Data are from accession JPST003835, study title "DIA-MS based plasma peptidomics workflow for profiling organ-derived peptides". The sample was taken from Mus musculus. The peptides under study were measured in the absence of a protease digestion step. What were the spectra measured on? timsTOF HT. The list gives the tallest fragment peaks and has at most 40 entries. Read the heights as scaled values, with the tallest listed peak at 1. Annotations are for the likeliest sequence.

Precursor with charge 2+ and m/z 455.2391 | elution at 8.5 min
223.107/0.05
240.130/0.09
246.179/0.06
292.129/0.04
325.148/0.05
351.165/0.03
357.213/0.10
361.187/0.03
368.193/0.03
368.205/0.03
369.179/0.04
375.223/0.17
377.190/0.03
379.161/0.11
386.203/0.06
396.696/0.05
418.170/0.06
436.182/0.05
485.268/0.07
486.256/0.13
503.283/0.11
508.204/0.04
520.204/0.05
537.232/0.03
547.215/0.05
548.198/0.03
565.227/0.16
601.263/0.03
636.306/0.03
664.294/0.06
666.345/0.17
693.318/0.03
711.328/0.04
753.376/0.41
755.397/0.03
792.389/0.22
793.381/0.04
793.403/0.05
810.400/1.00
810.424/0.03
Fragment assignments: y7 (810.400), y6 (753.376), b7 (792.389), y5 (666.345), y3 (375.223), y4-NH3 (486.256), y4 (503.283), internal SYQ (379.161), y3-H2O (357.213), y4-H2O (485.268), y2 (246.179), internal QEK (386.203), b6 (664.294), b7^2 (396.696), internal GSYQ (436.182), internal SYQE (508.204), internal YQ (292.129), internal QEK-H2O (368.193), y6^2 (377.190)
Candidates:
1. VGSYQEKV - near certain
Modified residues: none; Theoretical neutral mass: 908.4603 Da; Mass error: +3.6 ppm; Share of listed intensity explained: 75%; Taxon: Mus musculus